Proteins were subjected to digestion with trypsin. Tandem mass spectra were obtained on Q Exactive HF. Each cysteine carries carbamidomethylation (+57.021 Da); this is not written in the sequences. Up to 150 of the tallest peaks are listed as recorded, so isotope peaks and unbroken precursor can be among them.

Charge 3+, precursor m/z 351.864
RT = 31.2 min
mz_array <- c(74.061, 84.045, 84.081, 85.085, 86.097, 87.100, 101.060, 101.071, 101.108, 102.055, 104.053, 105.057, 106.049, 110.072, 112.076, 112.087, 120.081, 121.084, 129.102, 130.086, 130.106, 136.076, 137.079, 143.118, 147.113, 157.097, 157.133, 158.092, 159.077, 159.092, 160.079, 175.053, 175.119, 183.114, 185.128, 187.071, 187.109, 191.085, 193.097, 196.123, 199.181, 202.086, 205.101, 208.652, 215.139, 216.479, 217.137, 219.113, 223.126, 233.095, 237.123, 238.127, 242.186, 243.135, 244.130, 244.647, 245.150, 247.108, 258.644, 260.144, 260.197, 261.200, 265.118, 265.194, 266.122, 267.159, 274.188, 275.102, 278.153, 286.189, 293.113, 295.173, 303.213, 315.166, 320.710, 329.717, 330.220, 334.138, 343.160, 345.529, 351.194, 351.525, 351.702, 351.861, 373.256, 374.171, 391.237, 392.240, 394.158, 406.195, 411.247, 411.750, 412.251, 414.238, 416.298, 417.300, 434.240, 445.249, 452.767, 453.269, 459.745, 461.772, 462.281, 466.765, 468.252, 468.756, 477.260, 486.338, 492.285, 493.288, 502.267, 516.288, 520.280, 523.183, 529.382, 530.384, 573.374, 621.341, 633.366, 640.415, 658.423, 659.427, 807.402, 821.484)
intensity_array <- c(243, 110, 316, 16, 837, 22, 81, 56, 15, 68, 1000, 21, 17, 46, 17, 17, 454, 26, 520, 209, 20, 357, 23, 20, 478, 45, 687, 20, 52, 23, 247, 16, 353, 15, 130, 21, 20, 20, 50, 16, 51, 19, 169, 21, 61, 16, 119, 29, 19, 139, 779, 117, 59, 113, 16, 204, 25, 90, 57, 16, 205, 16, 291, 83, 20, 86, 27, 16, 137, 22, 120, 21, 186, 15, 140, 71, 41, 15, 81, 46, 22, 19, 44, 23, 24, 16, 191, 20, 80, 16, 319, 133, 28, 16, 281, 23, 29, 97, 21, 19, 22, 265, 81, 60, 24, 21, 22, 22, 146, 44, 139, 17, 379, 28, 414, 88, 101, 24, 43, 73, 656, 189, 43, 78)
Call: MTYELLKR
ID confidence: 99%
Modifications: none; Chemical formula: C47H80N12O13S; Calculated monoisotopic mass: 1052.5689 Da; Backbone bonds with an ion: 7 of 7; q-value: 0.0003
Fragment ions: 74.061 imm T; 84.045 imm E-H2O; 84.081 imm K-NH3; 85.085 imm K-NH3 13C; 86.097 imm L/I; 87.100 imm L/I 13C; 101.108 imm K; 102.055 imm E; 104.053 imm M; 105.057 imm M 13C; 112.087 imm R-NH3; 136.076 imm Y; 137.079 imm Y 13C; 158.092 y1-NH3; 175.119 y1; 205.101 a2; 208.652 y3 2+; 233.095 b2; 265.194 y4 2+; 286.189 y2-NH3; 303.213 y2; 320.710 y5-H2O 2+; 329.717 y5 2+; 330.220 y5 2+ 13C; 351.861 parent 3+; 394.158 TYE internal; 406.195 YEL internal; 411.247 y6 2+; 411.750 y6 2+ 13C; 412.251 y6 2+ 13C2; 416.298 y3; 417.300 y3 13C; 452.767 y7-H2O 2+; 453.269 y7-H2O 2+ 13C; 461.772 y7 2+; 529.382 y4; 530.384 y4 13C; 640.415 y5-H2O; 658.423 y5; 659.427 y5 13C; 821.484 y6